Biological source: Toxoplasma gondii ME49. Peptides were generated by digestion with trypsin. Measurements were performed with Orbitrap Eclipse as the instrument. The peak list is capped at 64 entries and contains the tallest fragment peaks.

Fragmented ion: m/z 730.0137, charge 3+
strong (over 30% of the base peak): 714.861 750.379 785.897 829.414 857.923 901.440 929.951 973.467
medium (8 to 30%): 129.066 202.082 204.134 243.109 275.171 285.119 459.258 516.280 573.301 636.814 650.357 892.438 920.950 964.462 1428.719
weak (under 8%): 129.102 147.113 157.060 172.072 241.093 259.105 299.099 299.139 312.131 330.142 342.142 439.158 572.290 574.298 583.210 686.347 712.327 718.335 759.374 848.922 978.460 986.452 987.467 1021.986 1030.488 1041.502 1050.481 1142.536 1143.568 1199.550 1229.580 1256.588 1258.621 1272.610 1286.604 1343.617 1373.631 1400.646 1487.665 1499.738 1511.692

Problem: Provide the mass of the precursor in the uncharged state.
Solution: Neutral mass = 3 × (m/z − 1.00728) = 2187.019 Da.

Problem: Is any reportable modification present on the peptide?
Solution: No, nothing to report.

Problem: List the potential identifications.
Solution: AGNSGSGSAAGVEREEGVGGPSAGK 0.99

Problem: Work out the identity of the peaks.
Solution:
147.113: y1+ +K
204.134: y2+ +G
275.171: y3+ +A
459.258: y5+ +PS
516.280: y6+ +G
573.301: y7+ +G
987.467: y11+
1143.568: y12+ +R
572.290: y12++
1272.610: y13+ +E
636.814: y13++
686.347: y14++ +V
1428.719: y15+ +G
714.861: y15++
1499.738: y16+ +A
750.379: y16++
785.897: y17++ +A
829.414: y18++ +S
857.923: y19++ +G
901.440: y20++ +S
929.951: y21++ +G
973.467: y22++ +S
1030.488: y23++ +N
129.066: b2+ +AG
243.109: b3+ +N
330.142: b4+ +S
129.102: y1-H2O+
848.922: y19-H2O++
892.438: y20-H2O++
920.950: y21-H2O++
964.462: y22-H2O++
1021.986: y23-NH3++
1050.481: y24-NH3++
312.131: b4-H2O+
172.072: GN internal
202.082: NS internal
241.093: GNS-H2O internal
259.105: GNS internal